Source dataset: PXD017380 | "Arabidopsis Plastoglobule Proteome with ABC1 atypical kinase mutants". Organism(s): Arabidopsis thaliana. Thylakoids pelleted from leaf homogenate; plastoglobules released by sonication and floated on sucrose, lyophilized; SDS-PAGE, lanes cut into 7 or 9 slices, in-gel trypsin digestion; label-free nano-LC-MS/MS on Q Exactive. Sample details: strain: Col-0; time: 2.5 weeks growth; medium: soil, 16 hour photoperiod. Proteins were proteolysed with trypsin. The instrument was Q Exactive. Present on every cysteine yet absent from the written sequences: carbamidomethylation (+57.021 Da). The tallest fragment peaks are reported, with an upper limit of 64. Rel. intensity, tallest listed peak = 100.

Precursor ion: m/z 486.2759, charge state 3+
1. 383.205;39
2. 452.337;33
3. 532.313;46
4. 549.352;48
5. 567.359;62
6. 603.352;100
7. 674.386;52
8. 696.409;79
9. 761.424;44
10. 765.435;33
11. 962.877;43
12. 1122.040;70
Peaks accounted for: 532.313 = y5+, 603.352 = y6+ +A, 674.386 = y7+ +A, 761.424 = y8+ +S, 567.359 = b5+, 696.409 = b6+ +E, 549.352 = b5-H2O+, 765.435 = b7-H2O+
Candidate: LRPLSESAANALSK
Probability: 0.90
Next best: none close
Elemental formula: C62H109N19O21
Calculated mass: 1455.8045 Da
Share of listed intensity explained: 72%
Residues whose order the peaks leave open: L1-S5, N10-K14